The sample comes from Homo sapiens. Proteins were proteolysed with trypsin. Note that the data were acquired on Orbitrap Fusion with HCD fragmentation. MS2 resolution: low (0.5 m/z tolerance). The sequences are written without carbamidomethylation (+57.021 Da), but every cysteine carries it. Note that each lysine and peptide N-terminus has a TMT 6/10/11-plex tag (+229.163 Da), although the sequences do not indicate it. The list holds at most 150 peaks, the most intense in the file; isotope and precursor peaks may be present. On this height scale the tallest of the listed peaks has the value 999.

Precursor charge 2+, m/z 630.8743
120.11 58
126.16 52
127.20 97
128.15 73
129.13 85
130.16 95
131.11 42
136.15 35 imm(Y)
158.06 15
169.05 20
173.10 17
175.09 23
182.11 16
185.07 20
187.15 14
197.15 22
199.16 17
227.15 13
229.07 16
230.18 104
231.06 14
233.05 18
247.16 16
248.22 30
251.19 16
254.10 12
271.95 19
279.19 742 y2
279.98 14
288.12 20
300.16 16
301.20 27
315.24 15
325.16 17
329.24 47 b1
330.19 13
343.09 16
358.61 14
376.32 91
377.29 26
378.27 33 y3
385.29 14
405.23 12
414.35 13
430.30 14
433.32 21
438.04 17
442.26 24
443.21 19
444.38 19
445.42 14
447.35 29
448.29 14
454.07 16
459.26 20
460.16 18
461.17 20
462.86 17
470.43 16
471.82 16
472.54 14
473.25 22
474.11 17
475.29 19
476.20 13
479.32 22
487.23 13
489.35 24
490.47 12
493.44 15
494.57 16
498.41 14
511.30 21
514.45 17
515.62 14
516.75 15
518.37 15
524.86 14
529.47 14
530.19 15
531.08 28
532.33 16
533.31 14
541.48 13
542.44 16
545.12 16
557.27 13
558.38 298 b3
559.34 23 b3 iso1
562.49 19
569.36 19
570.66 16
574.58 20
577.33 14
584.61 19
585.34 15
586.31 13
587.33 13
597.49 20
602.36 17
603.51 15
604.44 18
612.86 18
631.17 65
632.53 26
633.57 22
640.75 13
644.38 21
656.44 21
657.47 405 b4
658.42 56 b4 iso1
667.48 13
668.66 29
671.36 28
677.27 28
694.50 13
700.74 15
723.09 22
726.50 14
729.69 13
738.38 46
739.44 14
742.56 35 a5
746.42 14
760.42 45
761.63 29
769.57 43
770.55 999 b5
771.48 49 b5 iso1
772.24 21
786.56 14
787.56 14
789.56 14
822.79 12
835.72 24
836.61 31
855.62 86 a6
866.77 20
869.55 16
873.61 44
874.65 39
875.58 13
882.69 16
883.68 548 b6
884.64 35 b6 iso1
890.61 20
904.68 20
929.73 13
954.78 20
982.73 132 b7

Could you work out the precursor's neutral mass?
Subtract 1.00728 from the m/z and multiply the result by 2: 1259.734 Da.

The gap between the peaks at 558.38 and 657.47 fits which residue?
Measured gap 99.09 versus residue mass 99.07: a match to valine (V).

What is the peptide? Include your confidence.
VNDVLIVPY 0.99